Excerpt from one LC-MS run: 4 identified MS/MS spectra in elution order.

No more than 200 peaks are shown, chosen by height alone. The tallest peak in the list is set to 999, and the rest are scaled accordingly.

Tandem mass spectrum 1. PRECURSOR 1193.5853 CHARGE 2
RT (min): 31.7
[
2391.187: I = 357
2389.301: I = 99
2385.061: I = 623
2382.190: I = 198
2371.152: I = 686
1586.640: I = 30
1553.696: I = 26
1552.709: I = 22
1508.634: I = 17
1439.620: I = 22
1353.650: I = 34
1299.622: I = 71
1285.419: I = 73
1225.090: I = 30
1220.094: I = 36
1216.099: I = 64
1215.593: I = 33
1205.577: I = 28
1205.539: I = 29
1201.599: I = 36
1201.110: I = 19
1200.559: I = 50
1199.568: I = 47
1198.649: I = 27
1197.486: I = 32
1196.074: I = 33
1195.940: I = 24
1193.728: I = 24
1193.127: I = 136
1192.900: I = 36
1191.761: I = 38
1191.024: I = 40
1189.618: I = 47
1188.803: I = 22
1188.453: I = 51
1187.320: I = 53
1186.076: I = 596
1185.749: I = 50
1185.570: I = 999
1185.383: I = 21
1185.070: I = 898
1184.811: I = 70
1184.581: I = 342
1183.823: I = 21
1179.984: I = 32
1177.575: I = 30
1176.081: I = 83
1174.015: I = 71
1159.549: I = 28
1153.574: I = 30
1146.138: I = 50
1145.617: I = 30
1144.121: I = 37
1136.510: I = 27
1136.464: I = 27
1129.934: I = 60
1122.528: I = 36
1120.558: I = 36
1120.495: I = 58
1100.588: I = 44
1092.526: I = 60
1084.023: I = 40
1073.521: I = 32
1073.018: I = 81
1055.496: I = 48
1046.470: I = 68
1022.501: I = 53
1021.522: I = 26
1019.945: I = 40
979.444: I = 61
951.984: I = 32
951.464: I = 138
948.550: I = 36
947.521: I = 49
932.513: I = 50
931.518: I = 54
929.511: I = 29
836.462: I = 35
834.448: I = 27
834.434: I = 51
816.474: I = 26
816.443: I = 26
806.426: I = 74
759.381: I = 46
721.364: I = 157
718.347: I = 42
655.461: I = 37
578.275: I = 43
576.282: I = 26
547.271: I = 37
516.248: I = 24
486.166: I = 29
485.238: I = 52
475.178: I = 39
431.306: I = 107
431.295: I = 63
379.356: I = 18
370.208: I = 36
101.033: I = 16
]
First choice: QLGADHVIISTDDSQMEDVKGK
Certainty: very likely
Not ruled out: n/a
Ions assigned: 431.295 is y4; 1136.510 is y10; 1439.620 is y13; 1552.709 is y14; 951.464 is y17(2+); 1073.018 is y20(2+); 370.208 is b4; 485.238 is b5; 721.364 is b7; 834.448 is b8; 947.521 is b9; 1120.558 is y21-18(2+); 816.443 is b8-18; 929.511 is b9-18; 718.347 is b14-17(2+); 1184.581 is precursor-18(2+); 1185.070 is precursor-17(2+); 1073.521 is y20(2+)+i; 1185.570 is precursor-17(2+)+i; 1186.076 is precursor-17(2+)+2i

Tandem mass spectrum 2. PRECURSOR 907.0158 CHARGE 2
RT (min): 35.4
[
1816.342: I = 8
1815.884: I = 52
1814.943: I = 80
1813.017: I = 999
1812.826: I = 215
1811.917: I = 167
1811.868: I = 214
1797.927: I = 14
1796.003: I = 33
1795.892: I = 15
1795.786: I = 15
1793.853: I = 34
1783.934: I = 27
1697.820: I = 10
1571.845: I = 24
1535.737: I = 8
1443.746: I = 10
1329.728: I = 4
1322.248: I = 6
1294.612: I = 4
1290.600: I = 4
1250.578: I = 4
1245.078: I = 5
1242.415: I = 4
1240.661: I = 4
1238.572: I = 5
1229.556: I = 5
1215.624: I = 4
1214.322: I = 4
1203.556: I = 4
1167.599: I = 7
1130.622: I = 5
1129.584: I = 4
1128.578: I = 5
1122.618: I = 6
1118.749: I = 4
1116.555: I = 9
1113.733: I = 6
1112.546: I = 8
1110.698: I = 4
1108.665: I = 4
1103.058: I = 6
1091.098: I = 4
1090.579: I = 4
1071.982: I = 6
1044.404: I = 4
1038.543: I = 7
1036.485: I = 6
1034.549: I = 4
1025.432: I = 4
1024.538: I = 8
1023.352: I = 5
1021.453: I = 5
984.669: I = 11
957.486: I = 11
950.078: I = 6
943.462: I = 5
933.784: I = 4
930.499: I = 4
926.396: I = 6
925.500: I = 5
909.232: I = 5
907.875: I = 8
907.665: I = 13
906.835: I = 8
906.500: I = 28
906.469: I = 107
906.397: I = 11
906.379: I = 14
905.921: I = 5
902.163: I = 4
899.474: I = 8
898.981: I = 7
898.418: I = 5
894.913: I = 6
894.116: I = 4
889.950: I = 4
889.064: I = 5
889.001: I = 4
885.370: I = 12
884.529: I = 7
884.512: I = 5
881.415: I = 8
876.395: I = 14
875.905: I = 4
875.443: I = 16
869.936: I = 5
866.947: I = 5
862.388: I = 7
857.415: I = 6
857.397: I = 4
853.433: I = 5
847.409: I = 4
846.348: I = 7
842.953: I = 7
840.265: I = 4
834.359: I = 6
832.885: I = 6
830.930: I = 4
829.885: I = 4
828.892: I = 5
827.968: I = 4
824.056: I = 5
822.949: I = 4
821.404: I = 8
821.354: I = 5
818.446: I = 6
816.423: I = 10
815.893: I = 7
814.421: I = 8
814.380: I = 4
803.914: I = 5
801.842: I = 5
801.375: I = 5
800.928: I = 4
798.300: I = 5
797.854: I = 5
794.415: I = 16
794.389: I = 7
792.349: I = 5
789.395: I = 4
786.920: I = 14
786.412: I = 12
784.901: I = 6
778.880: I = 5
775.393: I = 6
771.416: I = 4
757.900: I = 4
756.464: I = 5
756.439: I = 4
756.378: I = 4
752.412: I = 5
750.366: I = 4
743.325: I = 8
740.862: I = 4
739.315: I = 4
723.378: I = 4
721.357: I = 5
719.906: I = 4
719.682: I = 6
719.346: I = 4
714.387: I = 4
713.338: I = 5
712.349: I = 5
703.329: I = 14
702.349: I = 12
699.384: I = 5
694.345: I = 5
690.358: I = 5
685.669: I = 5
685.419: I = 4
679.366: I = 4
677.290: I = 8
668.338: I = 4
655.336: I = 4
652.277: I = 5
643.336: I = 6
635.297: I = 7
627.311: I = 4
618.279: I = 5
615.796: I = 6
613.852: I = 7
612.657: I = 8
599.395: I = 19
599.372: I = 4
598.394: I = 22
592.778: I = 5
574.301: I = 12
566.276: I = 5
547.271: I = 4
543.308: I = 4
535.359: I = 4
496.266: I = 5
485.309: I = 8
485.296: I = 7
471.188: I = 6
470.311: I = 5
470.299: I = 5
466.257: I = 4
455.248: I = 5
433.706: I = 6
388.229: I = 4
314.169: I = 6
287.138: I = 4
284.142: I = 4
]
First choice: KIKDISAQLLEGEVNR
Certainty: very likely
Not ruled out: n/a
Ions assigned: 388.229 is y3; 574.301 is y5; 703.329 is y6; 816.423 is y7; 1215.624 is y11; 1443.746 is y13; 1571.845 is y14; 786.412 is y14(2+); 842.953 is y15(2+); 485.309 is b4; 598.394 is b5; 685.419 is b6; 756.464 is b7; 884.529 is b8; 1110.698 is b10; 1813.017 is precursor; 786.920 is y14(2+)+i

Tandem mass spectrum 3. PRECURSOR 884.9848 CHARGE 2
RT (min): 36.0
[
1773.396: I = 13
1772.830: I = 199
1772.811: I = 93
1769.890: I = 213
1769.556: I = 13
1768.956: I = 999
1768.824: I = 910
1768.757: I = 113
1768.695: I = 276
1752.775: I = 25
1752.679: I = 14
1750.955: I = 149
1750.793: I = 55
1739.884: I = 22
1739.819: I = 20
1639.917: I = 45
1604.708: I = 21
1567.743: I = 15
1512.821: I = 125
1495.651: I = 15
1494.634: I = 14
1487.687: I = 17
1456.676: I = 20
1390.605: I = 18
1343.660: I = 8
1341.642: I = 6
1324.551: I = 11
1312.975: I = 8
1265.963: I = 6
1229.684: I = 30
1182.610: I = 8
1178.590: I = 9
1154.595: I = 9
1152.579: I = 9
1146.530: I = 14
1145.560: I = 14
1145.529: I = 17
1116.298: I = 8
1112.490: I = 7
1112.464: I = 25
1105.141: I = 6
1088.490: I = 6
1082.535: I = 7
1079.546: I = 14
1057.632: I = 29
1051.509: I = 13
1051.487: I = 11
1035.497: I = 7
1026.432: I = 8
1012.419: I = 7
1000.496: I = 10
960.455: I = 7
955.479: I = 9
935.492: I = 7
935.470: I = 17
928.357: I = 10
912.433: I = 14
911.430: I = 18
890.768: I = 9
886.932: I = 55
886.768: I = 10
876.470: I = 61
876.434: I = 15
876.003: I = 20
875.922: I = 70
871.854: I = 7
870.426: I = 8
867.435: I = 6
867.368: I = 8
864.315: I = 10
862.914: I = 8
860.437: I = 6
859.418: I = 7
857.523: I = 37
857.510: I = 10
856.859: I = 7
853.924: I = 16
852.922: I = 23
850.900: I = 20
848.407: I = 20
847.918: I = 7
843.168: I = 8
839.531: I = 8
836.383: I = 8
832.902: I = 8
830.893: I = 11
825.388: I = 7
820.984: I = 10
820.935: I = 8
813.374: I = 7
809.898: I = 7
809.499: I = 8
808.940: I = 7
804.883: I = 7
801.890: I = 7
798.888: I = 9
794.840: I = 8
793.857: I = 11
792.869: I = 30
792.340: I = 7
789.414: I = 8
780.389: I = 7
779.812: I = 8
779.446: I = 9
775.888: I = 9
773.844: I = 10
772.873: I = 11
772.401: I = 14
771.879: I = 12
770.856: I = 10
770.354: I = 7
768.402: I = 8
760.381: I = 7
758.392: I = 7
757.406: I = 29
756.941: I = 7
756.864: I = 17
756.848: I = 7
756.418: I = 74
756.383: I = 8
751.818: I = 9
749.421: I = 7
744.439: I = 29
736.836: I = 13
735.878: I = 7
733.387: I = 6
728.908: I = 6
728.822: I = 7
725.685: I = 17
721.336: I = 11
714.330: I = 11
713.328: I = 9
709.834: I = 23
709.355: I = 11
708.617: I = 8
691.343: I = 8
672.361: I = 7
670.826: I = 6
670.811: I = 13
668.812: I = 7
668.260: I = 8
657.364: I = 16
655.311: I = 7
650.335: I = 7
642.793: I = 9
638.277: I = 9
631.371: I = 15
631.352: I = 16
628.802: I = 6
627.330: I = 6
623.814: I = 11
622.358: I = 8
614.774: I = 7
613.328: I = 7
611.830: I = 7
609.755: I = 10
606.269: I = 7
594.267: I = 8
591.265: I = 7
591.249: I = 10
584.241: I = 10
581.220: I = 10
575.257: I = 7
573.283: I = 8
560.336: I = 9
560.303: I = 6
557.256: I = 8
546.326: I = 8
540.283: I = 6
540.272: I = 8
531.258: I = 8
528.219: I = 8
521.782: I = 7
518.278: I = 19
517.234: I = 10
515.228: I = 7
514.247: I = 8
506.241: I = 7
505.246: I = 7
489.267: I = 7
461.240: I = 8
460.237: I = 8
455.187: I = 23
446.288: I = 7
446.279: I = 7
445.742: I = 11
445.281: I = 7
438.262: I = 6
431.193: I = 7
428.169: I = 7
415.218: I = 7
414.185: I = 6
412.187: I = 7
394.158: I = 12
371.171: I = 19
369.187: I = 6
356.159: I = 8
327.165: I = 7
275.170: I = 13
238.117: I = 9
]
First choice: EKPANGDSIIILGGATGR
Certainty: very likely
Not ruled out: n/a
Ions assigned: 518.278 is y6; 631.352 is y7; 744.439 is y8; 857.523 is y9; 1057.632 is y11; 1229.684 is y13; 672.361 is y14(2+); 756.418 is y16(2+); 1639.917 is y17; 540.283 is b5; 789.414 is b17-17(2+); 876.470 is precursor-17(2+); 1768.956 is precursor
Likely co-fragmented peptide: SPENYKDFMPDGLQK (2+, m/z 884.92): 275.170 is y2; 445.281 is y4; 560.303 is y5; 935.470 is y8; 1178.590 is y10; 1324.551 is b11

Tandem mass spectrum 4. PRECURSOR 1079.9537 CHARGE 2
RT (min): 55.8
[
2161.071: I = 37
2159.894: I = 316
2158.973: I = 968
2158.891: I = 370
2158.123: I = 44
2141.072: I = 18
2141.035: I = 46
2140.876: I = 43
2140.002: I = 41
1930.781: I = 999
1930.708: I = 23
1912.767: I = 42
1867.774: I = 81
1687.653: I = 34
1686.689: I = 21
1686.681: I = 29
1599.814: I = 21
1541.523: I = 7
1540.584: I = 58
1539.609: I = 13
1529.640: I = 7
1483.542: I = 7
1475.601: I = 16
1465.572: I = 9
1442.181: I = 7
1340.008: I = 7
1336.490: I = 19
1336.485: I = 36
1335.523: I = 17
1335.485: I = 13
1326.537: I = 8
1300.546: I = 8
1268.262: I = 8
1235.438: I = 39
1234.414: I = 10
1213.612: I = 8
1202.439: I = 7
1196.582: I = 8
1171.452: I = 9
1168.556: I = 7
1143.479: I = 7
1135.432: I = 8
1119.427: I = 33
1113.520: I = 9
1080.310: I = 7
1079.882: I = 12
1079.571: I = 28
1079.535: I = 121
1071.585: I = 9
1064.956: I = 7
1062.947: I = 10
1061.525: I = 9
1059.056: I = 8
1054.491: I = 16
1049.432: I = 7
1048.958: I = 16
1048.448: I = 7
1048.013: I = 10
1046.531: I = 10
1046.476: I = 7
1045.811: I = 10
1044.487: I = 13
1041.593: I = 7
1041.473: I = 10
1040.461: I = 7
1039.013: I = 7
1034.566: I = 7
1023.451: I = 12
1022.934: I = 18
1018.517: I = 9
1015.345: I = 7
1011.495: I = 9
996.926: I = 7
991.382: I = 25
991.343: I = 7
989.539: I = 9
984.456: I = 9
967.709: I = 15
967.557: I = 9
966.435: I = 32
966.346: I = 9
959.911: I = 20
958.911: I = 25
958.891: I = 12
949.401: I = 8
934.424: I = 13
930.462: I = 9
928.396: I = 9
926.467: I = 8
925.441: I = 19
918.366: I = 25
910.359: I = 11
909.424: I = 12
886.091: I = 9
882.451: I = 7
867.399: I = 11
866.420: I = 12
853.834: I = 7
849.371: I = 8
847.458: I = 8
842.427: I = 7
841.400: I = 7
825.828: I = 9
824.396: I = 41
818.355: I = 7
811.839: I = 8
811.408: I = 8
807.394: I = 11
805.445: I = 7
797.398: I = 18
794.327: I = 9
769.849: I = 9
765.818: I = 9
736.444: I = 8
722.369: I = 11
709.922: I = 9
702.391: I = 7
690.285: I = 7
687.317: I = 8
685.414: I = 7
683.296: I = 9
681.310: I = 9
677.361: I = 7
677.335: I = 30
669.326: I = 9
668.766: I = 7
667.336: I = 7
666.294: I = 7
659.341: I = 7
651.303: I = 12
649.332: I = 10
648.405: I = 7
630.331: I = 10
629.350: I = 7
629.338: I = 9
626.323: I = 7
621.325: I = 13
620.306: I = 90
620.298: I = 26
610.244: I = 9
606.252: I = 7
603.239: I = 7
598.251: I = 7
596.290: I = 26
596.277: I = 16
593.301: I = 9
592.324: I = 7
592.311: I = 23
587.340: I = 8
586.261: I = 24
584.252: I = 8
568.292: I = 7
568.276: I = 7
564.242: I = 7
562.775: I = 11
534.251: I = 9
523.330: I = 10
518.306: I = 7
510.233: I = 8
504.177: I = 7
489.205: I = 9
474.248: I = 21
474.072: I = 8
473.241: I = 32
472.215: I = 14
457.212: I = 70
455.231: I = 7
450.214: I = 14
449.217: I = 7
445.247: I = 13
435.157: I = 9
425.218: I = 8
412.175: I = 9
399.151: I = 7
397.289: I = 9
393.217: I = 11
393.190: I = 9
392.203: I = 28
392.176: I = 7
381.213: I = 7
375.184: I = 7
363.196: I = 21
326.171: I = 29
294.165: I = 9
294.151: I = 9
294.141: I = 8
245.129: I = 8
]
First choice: DIPFFGFTDEQM[+15.9949]EEYM[+15.9949]K
Certainty: near certain
Not ruled out: n/a
Ions assigned: 294.151 is y2; 457.212 is y3; 586.261 is y4; 1119.427 is y8; 1335.523 is y10; 1539.609 is y12; 1686.681 is y13; 1930.781 is y15; 326.171 is b3; 473.241 is b4; 620.306 is b5; 677.335 is b6; 824.396 is b7; 925.441 is b8; 1040.461 is b9; 651.303 is y5-64; 1465.572 is y11-17; 1475.601 is y12-64; 1912.767 is y15-18; 455.231 is b4-18; 445.247 is a4; 592.311 is a5; 649.332 is a6; 2158.891 is precursor; 449.217 is internal-PFFG; 596.290 is internal-PFFGF; 474.248 is b4+i; 2159.894 is precursor+i

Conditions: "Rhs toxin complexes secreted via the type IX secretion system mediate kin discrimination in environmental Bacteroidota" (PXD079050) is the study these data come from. The sample analysed here came from Chryseobacterium nematophagum. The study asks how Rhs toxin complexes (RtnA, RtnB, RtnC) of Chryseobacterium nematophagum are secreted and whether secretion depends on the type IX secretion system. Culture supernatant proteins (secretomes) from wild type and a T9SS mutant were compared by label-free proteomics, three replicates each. Digestion protease: trypsin. MS instrument: timsTOF HT.